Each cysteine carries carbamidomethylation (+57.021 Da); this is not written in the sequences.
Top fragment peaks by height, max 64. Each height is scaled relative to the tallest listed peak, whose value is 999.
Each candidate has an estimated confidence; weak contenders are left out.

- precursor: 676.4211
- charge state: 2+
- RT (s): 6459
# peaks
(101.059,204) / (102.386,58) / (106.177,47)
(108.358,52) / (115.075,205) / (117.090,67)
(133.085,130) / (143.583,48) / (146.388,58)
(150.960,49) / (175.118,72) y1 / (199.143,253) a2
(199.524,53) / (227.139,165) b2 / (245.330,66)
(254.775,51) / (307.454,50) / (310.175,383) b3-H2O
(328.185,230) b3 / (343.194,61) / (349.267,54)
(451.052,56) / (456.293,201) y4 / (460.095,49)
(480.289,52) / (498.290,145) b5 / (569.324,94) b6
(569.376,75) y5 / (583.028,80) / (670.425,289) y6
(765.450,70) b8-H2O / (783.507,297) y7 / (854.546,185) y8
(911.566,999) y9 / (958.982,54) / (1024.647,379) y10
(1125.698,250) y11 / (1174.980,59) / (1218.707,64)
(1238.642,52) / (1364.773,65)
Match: (+42.01)-ALTLGALTLPLAR
Confidence: secure
Lower-ranked matches: none in contention
Modifications: acetylation on the N-terminus
Mass error: +3.1 ppm
Explained intensity: 70%
Backbone bonds with an ion: 9 of 12
Protein match: Extended synaptotagmin-1 (ESYT1, Q9BSJ8)
Protein positions: 551-563
Stretches of unproven order: A1-L2, P10-A12

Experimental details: The sample was obtained from Homo sapiens. Proteins were cut into peptides with trypsin. The peptide ions were fragmented by HCD.